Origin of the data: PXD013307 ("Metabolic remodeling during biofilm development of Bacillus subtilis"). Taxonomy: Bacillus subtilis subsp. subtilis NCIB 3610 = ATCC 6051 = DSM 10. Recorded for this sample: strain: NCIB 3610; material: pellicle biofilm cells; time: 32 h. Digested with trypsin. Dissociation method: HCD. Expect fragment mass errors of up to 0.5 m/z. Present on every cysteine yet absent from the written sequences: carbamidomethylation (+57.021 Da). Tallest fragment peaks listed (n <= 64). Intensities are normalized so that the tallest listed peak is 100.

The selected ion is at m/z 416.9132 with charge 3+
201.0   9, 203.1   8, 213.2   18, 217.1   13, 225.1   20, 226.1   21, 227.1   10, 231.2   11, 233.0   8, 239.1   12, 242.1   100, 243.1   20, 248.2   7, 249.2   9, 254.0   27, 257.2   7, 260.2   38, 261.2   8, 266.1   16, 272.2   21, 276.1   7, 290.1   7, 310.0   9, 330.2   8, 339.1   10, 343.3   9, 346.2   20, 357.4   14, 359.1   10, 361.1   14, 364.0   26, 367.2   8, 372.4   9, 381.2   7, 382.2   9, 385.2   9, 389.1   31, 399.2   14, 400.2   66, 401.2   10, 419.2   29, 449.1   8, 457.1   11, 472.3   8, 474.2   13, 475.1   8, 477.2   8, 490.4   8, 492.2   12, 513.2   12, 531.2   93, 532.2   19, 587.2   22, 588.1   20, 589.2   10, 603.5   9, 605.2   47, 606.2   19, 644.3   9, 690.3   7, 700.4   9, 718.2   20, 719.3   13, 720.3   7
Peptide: LQFTDILGTIK - very high
Monoisotopic mass: 1247.7125 Da
Mass error: +4.2 ppm
Protein match: Glutamine synthetase (glnA, P12425)
Location: 23-33
Precursor neutral mass: 1247.718 Da
Fragment ions:
260.2 y(2)+
361.1 y(3)+
531.2 y(5)+
266.1 y(5)++
644.3 y(6)+
389.1 b(3)+
605.2 b(5)+
718.2 b(6)+
257.2 y(5)-H2O++
472.3 b(4)-H2O+
242.1 b(2)+ or y(2)-H2O+
532.2 y(5)+ isotope
606.2 b(5)+ isotope